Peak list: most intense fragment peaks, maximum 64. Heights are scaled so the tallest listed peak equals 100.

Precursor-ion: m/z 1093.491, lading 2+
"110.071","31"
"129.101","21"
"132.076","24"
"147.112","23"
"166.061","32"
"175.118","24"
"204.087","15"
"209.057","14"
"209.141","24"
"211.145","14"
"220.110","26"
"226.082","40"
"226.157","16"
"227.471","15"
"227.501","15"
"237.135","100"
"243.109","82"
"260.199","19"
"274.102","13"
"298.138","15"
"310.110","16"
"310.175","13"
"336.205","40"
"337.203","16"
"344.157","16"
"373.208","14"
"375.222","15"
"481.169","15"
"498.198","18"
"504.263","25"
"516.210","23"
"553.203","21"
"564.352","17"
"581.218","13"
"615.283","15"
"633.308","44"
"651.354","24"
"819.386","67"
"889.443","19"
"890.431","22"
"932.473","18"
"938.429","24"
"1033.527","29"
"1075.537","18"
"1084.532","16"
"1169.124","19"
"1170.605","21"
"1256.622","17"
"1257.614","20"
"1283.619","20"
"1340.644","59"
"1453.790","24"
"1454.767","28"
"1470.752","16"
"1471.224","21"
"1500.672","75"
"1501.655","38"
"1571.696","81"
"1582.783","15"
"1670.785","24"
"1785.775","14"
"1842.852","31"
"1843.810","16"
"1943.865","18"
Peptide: NQTGDVAC(+57.02)GSYTLWEEDLK - 99%
Modifications: carbamidomethylation on C8
Matched intensity: 47%
Backbone bonds with an ion: 16 of 18
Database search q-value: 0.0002
Protein: Cytosolic beta-glucosidase (GBA3, A0A3Q1M378)
Protein positions: 46-64
Observed mass: 2184.967 Da
Residues the ladder does not order: N1-Q2, S10-Y11
Labelled peaks:
129.10: y1-H2O
147.11: y1
226.08: b2-NH3
243.11: b2
260.20: y2
274.10: internal TGD
344.16: b3
375.22: y3
498.20: b5-H2O
504.26: y4
516.21: b5
615.28: b6
633.31: y5
819.39: y6
932.47: y7
1033.53: y8
1283.62: y10
1340.64: y11
1500.67: y12
1571.70: y13
1670.79: y14
1785.78: y15
1842.85: y16
1943.87: y17

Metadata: Sample species: Bos taurus. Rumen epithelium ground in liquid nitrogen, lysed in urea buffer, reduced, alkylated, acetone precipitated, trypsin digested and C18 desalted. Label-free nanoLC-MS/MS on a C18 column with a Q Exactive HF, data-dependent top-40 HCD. Sample conditions: strain: Holstein; material: rumen epithelium. Proteolysis was carried out with trypsin. The measurements used Q Exactive HF as the mass spectrometer and HCD for fragmentation.